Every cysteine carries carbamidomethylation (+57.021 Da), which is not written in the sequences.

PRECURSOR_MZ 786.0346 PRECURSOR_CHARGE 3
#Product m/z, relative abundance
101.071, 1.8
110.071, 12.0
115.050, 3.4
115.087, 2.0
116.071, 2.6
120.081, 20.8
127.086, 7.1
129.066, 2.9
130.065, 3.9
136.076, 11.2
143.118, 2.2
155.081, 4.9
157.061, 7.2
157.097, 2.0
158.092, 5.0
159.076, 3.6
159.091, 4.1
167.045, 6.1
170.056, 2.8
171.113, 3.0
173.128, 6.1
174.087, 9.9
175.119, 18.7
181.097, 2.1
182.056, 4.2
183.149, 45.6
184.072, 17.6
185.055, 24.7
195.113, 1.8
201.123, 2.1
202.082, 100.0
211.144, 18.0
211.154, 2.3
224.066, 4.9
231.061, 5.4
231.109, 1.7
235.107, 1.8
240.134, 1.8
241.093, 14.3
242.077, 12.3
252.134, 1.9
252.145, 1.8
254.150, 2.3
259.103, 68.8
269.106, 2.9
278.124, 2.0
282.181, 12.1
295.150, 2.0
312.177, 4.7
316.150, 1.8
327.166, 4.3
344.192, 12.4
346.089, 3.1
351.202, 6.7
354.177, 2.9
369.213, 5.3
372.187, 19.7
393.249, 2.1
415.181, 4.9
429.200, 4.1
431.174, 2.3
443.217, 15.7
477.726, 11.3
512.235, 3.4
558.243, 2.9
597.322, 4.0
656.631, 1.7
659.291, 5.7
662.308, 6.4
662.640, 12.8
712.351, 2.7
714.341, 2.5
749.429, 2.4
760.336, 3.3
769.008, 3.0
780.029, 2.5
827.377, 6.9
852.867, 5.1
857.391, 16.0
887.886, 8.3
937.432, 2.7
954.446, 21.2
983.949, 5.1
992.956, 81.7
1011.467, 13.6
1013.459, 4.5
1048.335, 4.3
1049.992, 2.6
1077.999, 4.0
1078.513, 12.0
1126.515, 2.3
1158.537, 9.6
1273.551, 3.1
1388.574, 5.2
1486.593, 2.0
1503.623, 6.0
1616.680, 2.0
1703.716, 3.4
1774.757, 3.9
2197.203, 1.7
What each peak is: 110.071 (imm(H)) | 120.081 (imm(F)) | 127.086 (int. GP-28) | 143.118 (int. GL-28) | 155.081 (int. GP) | 158.092 (y(1)-17) | 159.076 (int. AS) | 171.113 (int. GL) | 173.128 (int. SL-28) | 174.087 (a(2)) | 175.119 (y(1)) | 183.149 (int. LP-28) | 184.072 (b(2)-18) | 185.055 (b(2)-17) | 195.113 (int. PP) | 201.123 (int. SL) | 202.082 (b(2)) | 211.144 (int. LP) | 231.061 (int. DD) | 231.109 (a(3)) | 241.093 (b(3)-18) | 242.077 (b(3)-17) | 252.134 (int. GPP) | 259.103 (b(3)) | 269.106 (int. MH) | 282.181 (int. PIA) | 295.150 (y(2)-17) | 312.177 (y(2)) | 316.150 (int. SLD) | 344.192 (a(4)) | 346.089 (int. DDD) | 354.177 (b(4)-18) | 369.213 (int. PIAS) | 372.187 (b(4)) | 415.181 (int. PTTD) | 429.200 (y(7)^2) | 431.174 (int. SLDD) | 443.217 (y(3)) | 477.726 (y(8)^2) | 512.235 (int. PPTTD) | 558.243 (y(4)) | 597.322 (int. PIASLD) | 659.291 (y(5)) | 760.336 (y(6)) | 780.029 (parent-18^3) | 857.391 (y(7)) | 887.886 (y(16)^2) | 954.446 (y(8)) | 983.949 (y(18)-18^2) | 992.956 (y(18)^2) | 1011.467 (y(9)) | 1077.999 (y(20)^2) | 1158.537 (y(10)) | 1273.551 (y(11)) | 1388.574 (y(12)) | 1486.593 (y(13)-17) | 1503.623 (y(13)) | 1616.680 (y(14)) | 1703.716 (y(15)) | 1774.757 (y(16))
Top candidate: NSGLPIASLDDDFGPPTTDMHR [firm]
Elemental formula: C100H154N28O36S | Monoisotopic mass: 2355.0801 Da | Explained intensity: 82% | Backbone bonds with an ion: 19 of 21 | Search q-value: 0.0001 | Measured neutral mass: 2355.082 Da | Order not shown by the fragments: N1-S2, P5-I6

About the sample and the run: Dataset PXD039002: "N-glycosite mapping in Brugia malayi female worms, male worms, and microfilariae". The sample material stems from Brugia malayi. Experimental condition: material: whole worms; time: adult male; treatment: PNGase F deglycosylation in 18O water; extract: total tryptic peptides (no enrichment). Digestion: trypsin. Acquisition instrument: Q Exactive.